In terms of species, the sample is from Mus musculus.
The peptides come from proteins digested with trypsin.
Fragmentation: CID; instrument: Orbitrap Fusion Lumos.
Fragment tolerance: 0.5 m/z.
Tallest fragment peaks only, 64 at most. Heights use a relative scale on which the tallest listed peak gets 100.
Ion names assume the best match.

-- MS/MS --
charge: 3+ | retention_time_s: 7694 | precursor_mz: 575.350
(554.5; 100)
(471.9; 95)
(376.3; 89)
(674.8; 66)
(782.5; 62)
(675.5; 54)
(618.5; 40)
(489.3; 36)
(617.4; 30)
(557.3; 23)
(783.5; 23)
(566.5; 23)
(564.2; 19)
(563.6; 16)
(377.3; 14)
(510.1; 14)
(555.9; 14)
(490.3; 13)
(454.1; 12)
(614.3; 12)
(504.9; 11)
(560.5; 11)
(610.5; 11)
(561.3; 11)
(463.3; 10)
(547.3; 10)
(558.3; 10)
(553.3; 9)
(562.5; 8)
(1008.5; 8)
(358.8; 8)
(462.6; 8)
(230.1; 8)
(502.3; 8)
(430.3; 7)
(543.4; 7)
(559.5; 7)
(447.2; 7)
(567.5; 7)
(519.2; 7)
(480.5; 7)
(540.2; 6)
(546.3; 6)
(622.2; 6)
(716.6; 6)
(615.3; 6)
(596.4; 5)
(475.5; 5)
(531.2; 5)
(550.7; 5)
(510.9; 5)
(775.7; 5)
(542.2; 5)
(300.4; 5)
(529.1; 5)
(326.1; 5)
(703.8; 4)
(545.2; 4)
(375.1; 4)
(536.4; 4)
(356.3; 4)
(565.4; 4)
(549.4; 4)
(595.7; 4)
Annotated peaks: 358.8 y4(2+), 376.3 y1, 377.3 y1 isotope, 430.3 b2, 471.9 y6(2+), 489.3 y2, 490.3 y2 isotope, 504.9 b8(2+), 547.3 y8-NH3(2+) or y8-H2O(2+), 554.5 b9(2+), 555.9 y8(2+), 596.4 b4-H2O, 614.3 b4, 615.3 b4 isotope, 617.4 y3, 618.5 b10(2+), 674.8 b11(2+), 716.6 y4, 782.5 b6, 783.5 b6 isotope, 1008.5 b8
Matches:
- (tmt)-TVPSPAPEVQLK(tmt) - near certain, 99%
Modified residues: a TMT 6/10/11-plex tag on the N-terminus and a TMT 6/10/11-plex tag on K12; Matched intensity: 63%; Bonds covered: 7 of 11; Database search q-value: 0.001; From protein: Nuclear pore complex protein Nup98-Nup96 (Nup98, Q6PFD9); Specificity: one end was not made by the enzyme